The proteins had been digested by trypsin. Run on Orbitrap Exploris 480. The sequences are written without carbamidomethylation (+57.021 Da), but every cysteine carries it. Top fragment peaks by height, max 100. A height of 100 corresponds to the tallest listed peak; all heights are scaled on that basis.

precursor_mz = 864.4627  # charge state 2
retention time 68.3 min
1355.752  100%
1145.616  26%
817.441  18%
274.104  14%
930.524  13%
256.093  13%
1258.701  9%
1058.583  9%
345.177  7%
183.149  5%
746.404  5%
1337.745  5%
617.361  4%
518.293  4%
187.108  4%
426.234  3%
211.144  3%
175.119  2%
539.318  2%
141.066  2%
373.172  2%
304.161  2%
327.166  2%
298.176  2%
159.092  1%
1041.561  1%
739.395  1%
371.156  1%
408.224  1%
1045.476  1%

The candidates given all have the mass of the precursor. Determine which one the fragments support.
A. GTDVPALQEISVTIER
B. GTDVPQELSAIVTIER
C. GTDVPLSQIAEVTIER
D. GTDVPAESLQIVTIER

Answer C: GTDVPLSQIAEVTIER.

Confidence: high
Annotation: 141.066 b2-H2O+, 175.119 y1+, 183.149 internal-PL-CO, 211.144 internal-PL, 256.093 b3-H2O+, 274.104 b3+, 298.176 internal-PLS, 304.161 y2+, 345.177 a4+, 373.172 b4+, 426.234 internal-PLSQ, 518.293 y4+, 539.318 internal-PLSQI, 617.361 y5+, 746.404 y6+, 817.441 y7+, 930.524 y8+, 1041.561 y9-NH3+, 1058.583 y9+, 1145.616 y10+, 1258.701 y11+, 1337.745 y12-H2O+, 1355.752 y12+